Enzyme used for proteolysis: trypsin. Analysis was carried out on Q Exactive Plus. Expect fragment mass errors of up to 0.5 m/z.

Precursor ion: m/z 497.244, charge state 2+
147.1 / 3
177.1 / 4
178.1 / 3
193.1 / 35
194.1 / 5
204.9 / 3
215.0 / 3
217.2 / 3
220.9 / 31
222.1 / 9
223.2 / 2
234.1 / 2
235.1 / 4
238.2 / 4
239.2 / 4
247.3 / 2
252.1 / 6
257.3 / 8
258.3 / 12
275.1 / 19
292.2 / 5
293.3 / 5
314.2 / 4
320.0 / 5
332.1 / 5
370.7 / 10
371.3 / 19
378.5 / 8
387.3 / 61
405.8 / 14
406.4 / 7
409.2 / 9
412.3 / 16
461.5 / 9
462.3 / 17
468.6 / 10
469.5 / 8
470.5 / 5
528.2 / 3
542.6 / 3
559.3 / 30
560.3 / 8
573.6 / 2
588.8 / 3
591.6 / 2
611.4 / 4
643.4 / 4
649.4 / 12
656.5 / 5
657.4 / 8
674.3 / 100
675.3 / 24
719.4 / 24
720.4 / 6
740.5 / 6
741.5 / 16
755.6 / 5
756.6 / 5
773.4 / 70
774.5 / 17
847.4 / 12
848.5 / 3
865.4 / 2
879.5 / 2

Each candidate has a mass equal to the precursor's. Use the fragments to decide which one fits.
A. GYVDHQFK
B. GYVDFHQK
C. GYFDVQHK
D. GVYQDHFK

B, that is, GYVDFHQK. Number of matched b and y ions: 9 for A, 12 for B, 7 for C and 5 for D.

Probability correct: 0.99
What each peak is: 147.1 y1 +K, 275.1 y2 +Q, 412.3 y3 +H, 559.3 y4 +F, 674.3 y5 +D, 773.4 y6 +V, 387.3 y6++, 220.9 b2 +GY, 719.4 b6, 847.4 b7 +Q, 657.4 y5-NH3, 193.1 a2, 292.2 a3, 560.3 y4 isotope, 675.3 y5 isotope, 720.4 b6 isotope, 774.5 y6 isotope, 848.5 b7 isotope